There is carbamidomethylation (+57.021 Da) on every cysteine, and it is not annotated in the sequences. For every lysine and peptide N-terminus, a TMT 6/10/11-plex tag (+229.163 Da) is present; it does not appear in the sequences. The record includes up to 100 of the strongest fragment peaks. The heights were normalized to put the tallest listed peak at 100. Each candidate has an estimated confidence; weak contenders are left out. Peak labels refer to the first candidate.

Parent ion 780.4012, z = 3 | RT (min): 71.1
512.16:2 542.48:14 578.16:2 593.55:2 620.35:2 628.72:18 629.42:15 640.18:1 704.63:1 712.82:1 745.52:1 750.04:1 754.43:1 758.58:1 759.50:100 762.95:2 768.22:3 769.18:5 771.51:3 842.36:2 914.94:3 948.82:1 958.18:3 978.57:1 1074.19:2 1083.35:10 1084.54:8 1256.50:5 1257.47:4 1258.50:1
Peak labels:
y4: 512.16
y9(2+): 542.48
y10(2+): 578.16
b10(2+): 628.72
y5: 640.18
y6: 768.22
b6: 842.36
b15(2+): 914.94
b16(2+): 958.18
y9: 1083.35
y9 M+1: 1084.54
b10: 1256.50
b10 M+1: 1257.47
Sequences that fit:
  VSVLDVNDNAPAFQQSSYR | good, 90%
Modifications: only the fixed ones
Calculated monoisotopic mass: 2338.1756 Da
Precursor mass error: +2.6 ppm
Explained intensity: 35%
Protein match: Protocadherin gamma C4 (Pcdhgc4, Q91XX0)
Residues: 233-251
Measured neutral mass: 2338.182 Da
Residues whose order the peaks leave open: V1-V6, N7-N9, P11-F13, S17-R19

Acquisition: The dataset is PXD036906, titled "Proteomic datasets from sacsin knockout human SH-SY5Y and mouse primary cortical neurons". The sample was prepared from Mus musculus. Proteins were digested with trypsin. Fragmented by CID. The fragment scans are low resolution (about ±0.5 m/z).